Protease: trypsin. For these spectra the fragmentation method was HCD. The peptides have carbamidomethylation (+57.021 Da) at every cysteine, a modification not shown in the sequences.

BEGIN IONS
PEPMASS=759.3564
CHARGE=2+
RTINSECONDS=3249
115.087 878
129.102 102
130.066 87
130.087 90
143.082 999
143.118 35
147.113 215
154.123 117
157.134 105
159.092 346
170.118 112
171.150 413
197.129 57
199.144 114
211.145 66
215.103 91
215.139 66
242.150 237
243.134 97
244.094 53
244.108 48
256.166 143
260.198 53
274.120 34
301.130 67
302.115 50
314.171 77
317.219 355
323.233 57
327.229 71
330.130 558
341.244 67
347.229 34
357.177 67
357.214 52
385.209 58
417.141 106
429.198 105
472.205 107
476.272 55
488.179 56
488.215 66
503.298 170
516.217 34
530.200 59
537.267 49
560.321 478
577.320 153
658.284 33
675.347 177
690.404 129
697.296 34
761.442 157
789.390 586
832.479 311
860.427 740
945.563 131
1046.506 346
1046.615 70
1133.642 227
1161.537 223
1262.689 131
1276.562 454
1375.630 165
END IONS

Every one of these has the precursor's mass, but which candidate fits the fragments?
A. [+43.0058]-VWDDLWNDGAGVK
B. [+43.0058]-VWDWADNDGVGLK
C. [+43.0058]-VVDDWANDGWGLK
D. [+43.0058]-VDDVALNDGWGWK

The answer is C. b and y ions that find a matching peak: 3 for A, 5 for B, 17 for C and 5 for D.

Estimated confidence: 85%
What each peak is: {"143.082": "b1+", "115.087": "a1+", "860.427": "y8+", "789.390": "y7+", "330.130": "int VDD", "560.321": "y5+", "1276.562": "y11+", "317.219": "y3+", "1046.506": "y9+", "159.092": "immonium W", "242.150": "b2+", "1161.537": "y10+", "147.113": "y1+", "675.347": "y6+", "503.298": "y4+", "1375.630": "y12+", "472.205": "b4+", "417.141": "int DDW", "129.102": "y1-H2O+", "215.103": "int VD", "130.087": "y1-NH3+", "301.130": "int GWG", "357.177": "b3+", "488.179": "int DDWA", "260.198": "y2+", "302.115": "int DW", "244.108": "int GW", "274.120": "int DW-CO", "658.284": "b5+"}